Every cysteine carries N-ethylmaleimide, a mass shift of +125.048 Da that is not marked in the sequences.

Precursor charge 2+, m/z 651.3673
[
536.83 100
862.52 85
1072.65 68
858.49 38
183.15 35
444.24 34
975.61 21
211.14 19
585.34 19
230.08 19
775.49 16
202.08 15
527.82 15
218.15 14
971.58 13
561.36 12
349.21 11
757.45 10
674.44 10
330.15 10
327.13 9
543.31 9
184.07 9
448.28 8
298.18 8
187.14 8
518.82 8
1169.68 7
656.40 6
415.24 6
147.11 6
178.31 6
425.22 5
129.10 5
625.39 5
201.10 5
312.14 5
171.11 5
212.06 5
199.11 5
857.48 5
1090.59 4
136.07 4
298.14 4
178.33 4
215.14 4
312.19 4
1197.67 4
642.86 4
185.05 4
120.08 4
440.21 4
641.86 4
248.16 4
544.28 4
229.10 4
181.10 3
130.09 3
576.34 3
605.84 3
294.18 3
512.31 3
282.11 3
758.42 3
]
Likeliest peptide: NDPISTLIVTTK (almost certain)
Molecular formula: C57H100N14O20; Mass error: -2.9 ppm; Cleavages seen: 10 of 11; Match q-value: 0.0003; Neutral mass: 1300.720 Da; Residues whose order the peaks leave open: N1-D2
Ions assigned:
147.11  y1
248.16  y2
349.21  y3
448.28  y4
561.36  y5
674.44  y6
775.49  y7
862.52  y8
975.61  y9
1072.65  y10
536.83  y10^2+
230.08  b2
327.13  b3
440.21  b4
129.10  y1-H2O
130.09  y1-NH3
1169.68  y11-H2O
585.34  y11-H2O^2+
212.06  b2-H2O
202.08  a2
642.86  precursor-NH3^2+
183.15  internal PI-CO
187.14  internal TL-CO
211.14  internal PI
215.14  internal TL
298.18  internal PIS
512.31  internal PISTL
625.39  internal PISTLI

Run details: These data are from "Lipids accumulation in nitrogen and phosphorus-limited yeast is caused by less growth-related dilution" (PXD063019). Species listed for the study: Yarrowia lipolytica and Rhodotorula toruloides. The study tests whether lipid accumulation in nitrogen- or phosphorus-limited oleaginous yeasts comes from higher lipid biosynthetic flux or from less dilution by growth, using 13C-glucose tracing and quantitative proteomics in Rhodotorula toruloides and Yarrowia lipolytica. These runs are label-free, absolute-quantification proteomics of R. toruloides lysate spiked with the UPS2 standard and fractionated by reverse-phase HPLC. Cleavage enzyme: trypsin. Fragmentation | HCD.